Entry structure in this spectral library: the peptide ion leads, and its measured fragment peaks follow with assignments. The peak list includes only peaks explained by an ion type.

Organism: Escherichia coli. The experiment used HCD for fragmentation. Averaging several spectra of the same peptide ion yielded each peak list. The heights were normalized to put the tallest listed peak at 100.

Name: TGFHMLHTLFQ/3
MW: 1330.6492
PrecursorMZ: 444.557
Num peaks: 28
101.072 7 immonium Q
110.072 25 immonium H
120.081 100 immonium F
130.050 58 y1-17
131.082 3 a2
147.077 24 y1
159.077 5 b2
187.145 6 internal TL-28
215.139 3 internal TL
221.104 2 internal HT-18
239.115 2 internal HT
277.119 8 y2-17
294.145 3 y2
403.693 14 b7-18^2+
412.698 44 b7^2+
454.216 63 b8-18^2+
463.222 45 b8^2+
510.759 6 b9-18^2+
519.765 5 b9^2+
574.246 8 b5
659.336 2 a6
669.320 2 b6-18
687.328 11 b6
796.393 3 a7
806.379 3 b7-18
824.389 9 b7
907.426 7 b8-18
925.438 5 b8
Certainty: confident

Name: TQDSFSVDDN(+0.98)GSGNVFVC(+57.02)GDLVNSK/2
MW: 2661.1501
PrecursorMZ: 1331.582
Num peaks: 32
120.081 24 immonium F
129.102 15 y1-18
130.087 8 y1-17
147.113 10 y1
212.103 9 b2-18
230.114 36 b2
234.145 26 y2
244.093 12 internal QD
327.128 8 b3-18
331.161 18 y3-17
333.086 12 internal C(+57.02)GD
345.141 30 b3
348.188 70 y3
414.161 20 b4-18
432.172 20 b4
447.257 30 y4
551.247 11 a5
560.341 38 y5
561.232 12 b5-18
579.242 11 b5
648.263 10 b6-18
732.389 40 y7
747.336 9 b7-18
875.396 14 y8-17
892.419 100 y8
991.487 44 y9
1138.558 58 y10
1408.692 15 y13
1495.733 14 y14
1552.737 19 y15
1667.769 18 y16
1897.814 27 y18
Certainty: confident

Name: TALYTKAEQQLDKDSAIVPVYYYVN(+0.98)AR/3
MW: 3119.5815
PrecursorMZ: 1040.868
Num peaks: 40
101.071 20 immonium Q
102.055 8 immonium E
136.075 62 immonium Y
145.097 34 a2
155.081 6 b2-18
158.092 9 y1-17
173.092 64 b2
175.118 30 y1
185.164 9 internal IV-28
200.139 6 internal KA
201.123 9 internal LD-28
213.159 9 internal IV
229.118 7 internal LD
230.149 11 internal TK
242.149 7 internal QL
246.155 100 y2
249.159 11 internal LY-28
256.092 6 internal DSA-18
265.117 9 internal YT
274.103 7 internal DSA
277.154 7 internal LY
286.175 39 b3
299.138 9 internal YY-28
327.133 10 internal YY
357.176 6 internal QLD
360.191 20 internal PVY
361.181 7 y3
449.238 6 b4
464.251 6 internal YTKA
523.254 12 internal PVYY
623.314 9 y5
731.408 6 b7-18
749.419 9 b7
786.378 13 y6
878.461 7 b8
949.439 19 y7
1048.509 9 y8
1145.562 100 y9
1244.629 23 y10
1357.713 9 y11
Certainty: confident

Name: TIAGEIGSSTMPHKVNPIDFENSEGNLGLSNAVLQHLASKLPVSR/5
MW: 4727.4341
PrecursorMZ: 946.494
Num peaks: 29
343.198 10 b4
454.231 21 b5-18
458.274 33 y4
472.241 21 b5
567.316 13 b6-18
571.358 14 y5
585.327 10 b6
674.908 17 y12^2+
724.443 20 y13^2+
759.961 16 y14^2+
786.485 14 y7
812.420 10 b16^2+
816.984 31 y15^2+
857.520 23 y8
860.500 100 y16^2+
917.042 38 y17^2+
937.042 14 y18-17^2+
1002.095 35 y19^2+
1059.119 18 y20^2+
1079.116 13 y21-17^2+
1107.671 14 y10
1152.149 17 y22^2+
1195.665 16 y23^2+
1213.583 10 b23^2+
1235.732 12 y11
1252.693 15 y24^2+
1306.622 11 b25^2+
1348.819 12 y12
1363.654 23 b26^2+
Certainty: confident

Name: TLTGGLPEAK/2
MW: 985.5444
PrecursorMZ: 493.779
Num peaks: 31
70.066 16 immonium P
74.061 9 a1
84.045 4 immonium E-18
84.081 3 immonium K-17
86.097 25 immonium L/I
102.055 1 immonium E
129.102 6 y1-18
130.086 2 y1-17
131.081 1 internal TG-28
143.118 4 internal GL-28
147.113 5 y1
159.076 2 internal TG
171.113 2 internal GL
183.149 3 internal LP-28
187.144 100 a2
199.107 3 internal PE-28
200.139 2 y2-18
211.144 2 internal LP
215.139 23 b2
216.098 4 internal TGG
218.150 12 y2
227.102 4 internal PE
298.139 6 internal PEA
316.186 2 b3
426.234 3 y4-18
444.245 29 y4
525.303 1 b6-18
557.329 1 y5
614.351 3 y6
671.371 8 y7
772.419 13 y8
Certainty: confident